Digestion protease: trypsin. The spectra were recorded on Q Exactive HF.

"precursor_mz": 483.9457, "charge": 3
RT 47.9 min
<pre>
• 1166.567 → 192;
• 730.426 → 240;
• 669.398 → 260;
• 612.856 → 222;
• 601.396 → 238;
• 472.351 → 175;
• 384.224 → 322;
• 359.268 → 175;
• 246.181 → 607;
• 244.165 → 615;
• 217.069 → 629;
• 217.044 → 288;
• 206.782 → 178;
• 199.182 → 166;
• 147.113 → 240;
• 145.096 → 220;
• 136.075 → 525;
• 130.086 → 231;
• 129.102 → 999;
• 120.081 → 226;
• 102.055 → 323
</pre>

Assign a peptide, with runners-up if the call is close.
KVLYSEEEIIVK - near certain, 99%

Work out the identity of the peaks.
147.113  y(1)
246.181  y(2)
359.268  y(3)
472.351  y(4)
601.396  y(5)
730.426  y(6)
129.102  y(1)-H2O
130.086  y(1)-NH3
102.055  immonium E
136.075  immonium Y

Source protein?
Hypoxanthine-guanine phosphoribosyltransferase (hpt, Q8DWM8), residues 8 to 19.